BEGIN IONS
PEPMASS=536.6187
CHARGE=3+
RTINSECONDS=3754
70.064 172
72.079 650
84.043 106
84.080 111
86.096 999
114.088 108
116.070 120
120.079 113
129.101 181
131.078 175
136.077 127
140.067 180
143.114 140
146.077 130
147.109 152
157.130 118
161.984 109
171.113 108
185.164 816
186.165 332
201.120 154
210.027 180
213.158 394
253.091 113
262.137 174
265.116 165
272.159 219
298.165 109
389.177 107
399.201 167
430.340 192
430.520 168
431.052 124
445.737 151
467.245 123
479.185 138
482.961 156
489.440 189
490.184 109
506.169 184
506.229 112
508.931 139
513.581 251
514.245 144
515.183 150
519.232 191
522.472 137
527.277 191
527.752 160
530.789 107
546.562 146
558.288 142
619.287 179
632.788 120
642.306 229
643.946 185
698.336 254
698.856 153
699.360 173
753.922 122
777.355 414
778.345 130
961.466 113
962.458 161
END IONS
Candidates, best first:
  VLLGTYALSAGYHDK (90%)
Formula: C74H114N18O22 | Precursor error: -0.8 ppm | Protein's organism: Haloferax mediterranei | Measured neutral mass: 1606.834 Da | Residues the ladder does not order: V1-L2, L3-Y6, A7-L8, S9-A10, G11-Y12
Peak annotations: 147.11 [y1 +K] | 262.14 [y2 +D] | 399.20 [y3 +H] | 619.29 [y5 +GY] | 777.36 [y7 +SA] | 389.18 [y7(2+)] | 961.47 [y9 +AL] | 698.34 [y13(2+)] | 213.16 [b2 +VL] | 129.10 [y1-H2O] | 632.79 [y12-H2O(2+)] | 185.16 [a2] | 272.16 [int(LGT)] | 72.08 [imm(V)] | 84.08 [imm(K-NH3)] | 86.10 [imm(L/I)] | 136.08 [imm(Y)]

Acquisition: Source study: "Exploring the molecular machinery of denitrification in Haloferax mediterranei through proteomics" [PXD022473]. The biological source of the sample is Haloferax mediterranei ATCC 33500. Conditions of this sample: strain: R-4 (ATCC 33500); material: membrane fraction (detergent micelles); genotype: wild type; treatment: anaerobic with 50 mM nitrate (denitrifying); time: 6 days anaerobic incubation; medium: 20% salt water with 0.5% yeast extract; extract: Triton X-100 solubilised membrane proteins; method: reversed-phase peptide LC, positive ESI QTOF, Auto MS/MS. The sample was digested using trypsin. Ion dissociation was performed by CID.